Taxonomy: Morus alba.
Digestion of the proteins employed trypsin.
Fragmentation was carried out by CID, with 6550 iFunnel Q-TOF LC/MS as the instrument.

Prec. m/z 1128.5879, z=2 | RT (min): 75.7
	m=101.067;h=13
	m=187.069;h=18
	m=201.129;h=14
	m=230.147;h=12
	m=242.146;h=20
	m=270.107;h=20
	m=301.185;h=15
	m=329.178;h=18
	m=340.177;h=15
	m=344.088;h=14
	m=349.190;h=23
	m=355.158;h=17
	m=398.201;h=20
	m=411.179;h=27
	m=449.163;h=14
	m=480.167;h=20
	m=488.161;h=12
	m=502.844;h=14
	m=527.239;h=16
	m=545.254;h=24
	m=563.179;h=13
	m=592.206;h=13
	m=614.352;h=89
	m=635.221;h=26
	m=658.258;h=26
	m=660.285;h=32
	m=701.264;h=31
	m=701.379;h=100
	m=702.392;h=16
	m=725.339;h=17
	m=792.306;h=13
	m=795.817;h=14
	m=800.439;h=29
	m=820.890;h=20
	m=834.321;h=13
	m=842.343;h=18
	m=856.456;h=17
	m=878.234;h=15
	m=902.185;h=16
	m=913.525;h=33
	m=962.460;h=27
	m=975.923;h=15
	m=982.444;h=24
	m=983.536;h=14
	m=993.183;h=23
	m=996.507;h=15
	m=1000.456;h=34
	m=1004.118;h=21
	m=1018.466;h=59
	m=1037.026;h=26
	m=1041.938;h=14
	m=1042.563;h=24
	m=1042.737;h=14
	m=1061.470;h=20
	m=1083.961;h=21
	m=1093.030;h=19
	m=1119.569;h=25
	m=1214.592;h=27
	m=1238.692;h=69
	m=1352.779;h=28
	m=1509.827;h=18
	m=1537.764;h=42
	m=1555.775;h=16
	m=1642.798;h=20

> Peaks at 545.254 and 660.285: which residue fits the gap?
The gap is 115.031, which matches aspartate (D), residue mass 115.027.

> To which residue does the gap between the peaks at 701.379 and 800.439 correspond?
The separation is 99.060, consistent with valine (V) at residue mass 99.068.

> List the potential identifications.
ALGSSEDSGTLPVELVSPAGELK
Probability correct: 0.99
Could also be: n/a

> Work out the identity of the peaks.
187.069 (int GE); 242.146 (b3); 301.185 (a4); 329.178 (b4); 355.158 (int PAGE); 398.201 (b5-H2O); 527.239 (b6-H2O); 545.254 (b6); 614.352 (y6); 660.285 (b7); 701.379 (y7); 800.439 (y8); 856.456 (y17²⁺); 913.525 (y9); 1000.456 (b11-H2O); 1018.466 (b11); 1042.563 (y10); 1119.569 (precursor-H2O²⁺); 1214.592 (b13); 1238.692 (y12); 1509.827 (y15); 1537.764 (b16-H2O); 1555.775 (b16); 1642.798 (b17)

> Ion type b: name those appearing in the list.
b3, b4, b6, b7, b11, b13, b16 and b17.

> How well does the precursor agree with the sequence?
Calculation gives m/z 1128.5839, hence an error of +3.5 ppm.

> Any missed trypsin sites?
Count: 0.